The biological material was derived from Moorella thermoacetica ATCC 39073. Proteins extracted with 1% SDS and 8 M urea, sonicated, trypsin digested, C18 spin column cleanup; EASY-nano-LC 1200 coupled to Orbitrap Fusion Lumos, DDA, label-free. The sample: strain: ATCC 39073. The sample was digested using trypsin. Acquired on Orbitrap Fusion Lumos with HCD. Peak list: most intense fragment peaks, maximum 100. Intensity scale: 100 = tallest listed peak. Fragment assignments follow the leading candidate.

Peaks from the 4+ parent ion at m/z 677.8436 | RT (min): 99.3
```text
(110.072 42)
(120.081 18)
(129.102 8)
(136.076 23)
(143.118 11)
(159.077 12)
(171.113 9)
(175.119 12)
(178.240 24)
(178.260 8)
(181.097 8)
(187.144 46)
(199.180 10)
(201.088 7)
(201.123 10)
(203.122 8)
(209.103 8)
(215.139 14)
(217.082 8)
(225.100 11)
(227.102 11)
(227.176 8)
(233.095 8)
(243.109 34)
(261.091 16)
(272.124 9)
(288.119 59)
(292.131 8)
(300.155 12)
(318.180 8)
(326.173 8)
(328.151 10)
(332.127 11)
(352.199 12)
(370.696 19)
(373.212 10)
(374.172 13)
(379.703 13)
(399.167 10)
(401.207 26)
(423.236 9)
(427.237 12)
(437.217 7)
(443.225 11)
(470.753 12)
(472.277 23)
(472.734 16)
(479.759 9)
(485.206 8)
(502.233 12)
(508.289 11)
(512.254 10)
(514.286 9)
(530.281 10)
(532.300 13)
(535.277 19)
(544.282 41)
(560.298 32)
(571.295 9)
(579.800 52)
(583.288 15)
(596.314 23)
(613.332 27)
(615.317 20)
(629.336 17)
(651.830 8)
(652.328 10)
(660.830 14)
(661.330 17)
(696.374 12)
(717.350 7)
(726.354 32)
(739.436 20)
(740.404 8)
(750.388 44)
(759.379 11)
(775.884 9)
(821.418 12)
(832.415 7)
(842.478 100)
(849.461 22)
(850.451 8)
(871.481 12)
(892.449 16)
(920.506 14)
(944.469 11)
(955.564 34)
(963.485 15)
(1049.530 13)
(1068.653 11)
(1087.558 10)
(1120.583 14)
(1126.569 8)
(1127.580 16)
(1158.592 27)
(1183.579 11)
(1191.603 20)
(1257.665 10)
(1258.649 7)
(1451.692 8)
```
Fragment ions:
m/z 243.109: y2
m/z 443.225: y4
m/z 613.332: y6
m/z 750.388: y7
m/z 849.461: y8
m/z 920.506: y9
m/z 1049.530: y10
m/z 1120.583: y11
m/z 1191.603: y12
m/z 596.314: y12 2+
m/z 660.830: y13 2+
m/z 1451.692: y14
m/z 726.354: y14 2+
m/z 775.884: y15 2+
m/z 215.139: b2
m/z 352.199: b3
m/z 423.236: b4
m/z 560.298: b5
m/z 379.703: b7 2+
m/z 871.481: b8
m/z 479.759: b9 2+
m/z 1087.558: b10
m/z 544.282: b10 2+
m/z 1158.592: b11
m/z 579.800: b11 2+
m/z 1257.665: b12
m/z 629.336: b12 2+
m/z 759.379: b14 2+
m/z 225.100: y2-H2O
m/z 651.830: y13-H2O 2+
m/z 717.350: y14-H2O 2+
m/z 370.696: b7-H2O 2+
m/z 427.237: b8-H2O 2+
m/z 470.753: b9-H2O 2+
m/z 535.277: b10-H2O 2+
m/z 821.418: b16-H2O 2+
m/z 187.144: a2
m/z 532.300: a5
m/z 143.118: internal AV-CO
m/z 171.113: internal AV
m/z 201.088: internal EA
m/z 201.123: internal LS
m/z 209.103: internal HA
m/z 217.082: internal SE
m/z 233.095: internal ME-CO
m/z 261.091: internal ME
m/z 272.124: internal EAA
m/z 288.119: internal SEA
m/z 300.155: internal EAV
m/z 332.127: internal MEA
m/z 401.207: internal LSEA
m/z 437.217: internal EAVH
m/z 110.072: imm H
m/z 652.328: y13-H2O 2+ isotope
m/z 661.330: y13 2+ isotope
Candidate: TIHAHPTLSEAVMEAAEAVHGLSIHS (0.99)
Modified residues: none
Error: +2.4 ppm
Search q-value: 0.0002
Peptide ends: one end was not made by the enzyme
Order not fixed by the main ion series: T1-I2, P6-T7, G21-L22, S23-I24, H25-S26